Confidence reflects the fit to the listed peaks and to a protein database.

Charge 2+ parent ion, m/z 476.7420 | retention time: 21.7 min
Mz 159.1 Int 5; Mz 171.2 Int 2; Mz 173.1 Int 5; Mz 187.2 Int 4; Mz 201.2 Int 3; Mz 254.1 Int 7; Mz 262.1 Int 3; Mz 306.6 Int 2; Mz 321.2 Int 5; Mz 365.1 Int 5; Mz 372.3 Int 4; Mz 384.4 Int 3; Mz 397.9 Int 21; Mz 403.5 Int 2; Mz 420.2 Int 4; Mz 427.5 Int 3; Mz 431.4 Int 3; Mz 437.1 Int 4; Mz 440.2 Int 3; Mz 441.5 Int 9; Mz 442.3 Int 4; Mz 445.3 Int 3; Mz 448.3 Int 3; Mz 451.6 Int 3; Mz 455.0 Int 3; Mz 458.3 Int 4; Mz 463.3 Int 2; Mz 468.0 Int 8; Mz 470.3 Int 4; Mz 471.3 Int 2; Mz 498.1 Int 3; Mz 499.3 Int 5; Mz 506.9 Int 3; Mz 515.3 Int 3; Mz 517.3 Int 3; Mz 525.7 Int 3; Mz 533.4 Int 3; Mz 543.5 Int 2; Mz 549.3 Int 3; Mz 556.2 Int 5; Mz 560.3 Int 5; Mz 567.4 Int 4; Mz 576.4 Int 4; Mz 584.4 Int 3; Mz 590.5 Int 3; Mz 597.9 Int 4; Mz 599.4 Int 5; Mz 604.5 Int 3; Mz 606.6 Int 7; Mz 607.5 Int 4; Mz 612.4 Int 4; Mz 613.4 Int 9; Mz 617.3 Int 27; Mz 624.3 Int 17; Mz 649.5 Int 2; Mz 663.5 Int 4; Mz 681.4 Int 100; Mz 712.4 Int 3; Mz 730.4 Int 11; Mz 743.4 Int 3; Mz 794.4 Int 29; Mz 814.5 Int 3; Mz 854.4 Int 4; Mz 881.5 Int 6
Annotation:
159.1 b2
254.1 b3-H2O
321.2 y3
397.9 y8^2+
420.2 y4
441.5 y9^2+
468.0 precursor-H2O^2+
515.3 b6-H2O
549.3 y5-H2O
624.3 y6
681.4 y7
794.4 y8
881.5 y9
Peptide matches:
  ASLGGM[+15.9949]VSSK | 99%
Mass error: -0.1 ppm; Intensity explained: 51%; Cleavages seen: 6 of 9; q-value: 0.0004; Measured neutral mass: 951.469 Da

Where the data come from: Sample details: run type: fraction series; organism: Candidatus Nanohaloarchaeum antarcticus with Halorubrum lacusprofundi (enrichment co-culture); material: cells (whole cell protein extract); extract: SDS-PAGE gel slice, in-gel trypsin digest; fraction: gel slice below 52 kDa. Digestion enzyme: trypsin. MS/MS acquired on Orbitrap Fusion Lumos. Fragment masses are of low resolution, good to about 0.5 m/z.